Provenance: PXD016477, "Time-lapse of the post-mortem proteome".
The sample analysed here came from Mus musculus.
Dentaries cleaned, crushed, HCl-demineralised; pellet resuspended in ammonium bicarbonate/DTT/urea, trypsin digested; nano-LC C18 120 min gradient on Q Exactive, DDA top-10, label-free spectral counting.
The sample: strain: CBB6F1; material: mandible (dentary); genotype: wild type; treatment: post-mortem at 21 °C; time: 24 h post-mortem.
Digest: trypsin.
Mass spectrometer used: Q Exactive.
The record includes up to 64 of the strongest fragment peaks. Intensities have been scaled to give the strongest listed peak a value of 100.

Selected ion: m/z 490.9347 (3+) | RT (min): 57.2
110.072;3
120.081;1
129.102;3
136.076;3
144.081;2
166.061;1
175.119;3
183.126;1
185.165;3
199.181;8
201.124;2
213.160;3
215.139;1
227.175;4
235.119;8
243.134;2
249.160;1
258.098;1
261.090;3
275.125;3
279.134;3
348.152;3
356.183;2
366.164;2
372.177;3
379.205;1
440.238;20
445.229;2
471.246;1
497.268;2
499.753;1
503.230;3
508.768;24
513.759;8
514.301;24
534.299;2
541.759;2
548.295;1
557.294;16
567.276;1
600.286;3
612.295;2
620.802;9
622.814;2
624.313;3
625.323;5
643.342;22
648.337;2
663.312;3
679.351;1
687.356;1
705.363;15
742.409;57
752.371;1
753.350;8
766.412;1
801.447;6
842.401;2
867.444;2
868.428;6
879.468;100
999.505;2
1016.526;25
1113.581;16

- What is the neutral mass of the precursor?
  Neutral mass = 3 × (m/z − 1.00728) = 1469.782 Da.

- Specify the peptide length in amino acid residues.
  12 residues.

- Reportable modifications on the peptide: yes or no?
  Modifications to report: none.

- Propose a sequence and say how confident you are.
  ILMPHHVEPLER (prob. 99%)

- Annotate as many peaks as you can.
  imm. H (110.072) | y1 (175.119) | a2 (199.181) | int(LE-CO) (215.139) | b2 (227.175) | int(PH) (235.119) | int(LE) (243.134) | int(HH) (275.125) | int(PHH) (372.177) | y7++ (440.238) | int(PHHV) (471.246) | y4-NH3 (497.268) | y8++ (508.768) | y4 (514.301) | y9++ (557.294) | int(PHHVE) (600.286) | y10++ (622.814) | y5 (643.342) | y11++ (679.351) | y6 (742.409) | y7 (879.468) | y8-NH3 (999.505) | y8 (1016.526) | y9 (1113.581)

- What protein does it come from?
  Serpin H1 (Serpinh1, P19324), residues 268 to 279.

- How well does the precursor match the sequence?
  Compared with the calculated m/z (490.9344), the error amounts to +0.7 ppm.

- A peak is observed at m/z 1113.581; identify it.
  m/z 1113.581 is identified as y9, representing the last 9 residues (PHHVEPLER), charge 1+.